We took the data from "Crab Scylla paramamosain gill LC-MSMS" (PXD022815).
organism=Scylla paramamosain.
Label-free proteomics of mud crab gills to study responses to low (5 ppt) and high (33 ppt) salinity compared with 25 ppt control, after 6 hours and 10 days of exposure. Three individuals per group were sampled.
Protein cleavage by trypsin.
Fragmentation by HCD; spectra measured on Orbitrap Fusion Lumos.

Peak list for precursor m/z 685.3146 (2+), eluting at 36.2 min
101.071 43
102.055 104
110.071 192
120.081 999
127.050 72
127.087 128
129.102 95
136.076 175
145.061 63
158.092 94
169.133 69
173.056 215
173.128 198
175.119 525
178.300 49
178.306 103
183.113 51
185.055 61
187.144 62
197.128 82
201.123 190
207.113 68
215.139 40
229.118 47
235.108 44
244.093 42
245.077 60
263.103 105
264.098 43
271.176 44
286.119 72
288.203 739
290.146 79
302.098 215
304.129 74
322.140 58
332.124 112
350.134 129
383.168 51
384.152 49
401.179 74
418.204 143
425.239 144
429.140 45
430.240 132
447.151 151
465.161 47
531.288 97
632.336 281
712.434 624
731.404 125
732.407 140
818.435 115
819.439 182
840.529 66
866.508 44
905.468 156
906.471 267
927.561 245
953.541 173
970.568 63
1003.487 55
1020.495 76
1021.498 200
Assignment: [Formyl]-SSFDSSVTIQDR
How sure: probable
Modifications: formylation on the N-terminus
Formula: C56H88N16O24
Calculated mass: 1368.6157 Da
Mass error: -0.8 ppm
Share of listed intensity explained: 36%
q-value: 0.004
Measured neutral mass: 1368.615 Da
Residues the ladder does not order: S1-F3
Peak assignments:
| m/z | ion |
|---|---|
| 101.071 | imm. Q |
| 120.081 | imm. F |
| 158.092 | y1-17 |
| 175.119 | y1 |
| 185.055 | b2-18 |
| 290.146 | y2 |
| 322.140 | a3 |
| 332.124 | b3-18 |
| 350.134 | b3 |
| 401.179 | y3-17 |
| 418.204 | y3 |
| 447.151 | b4-18 |
| 465.161 | b4 |
| 531.288 | y4 |
| 632.336 | y5 |
| 731.404 | y6 |
| 818.435 | y7 |
| 905.468 | y8 |
| 1020.495 | y9 |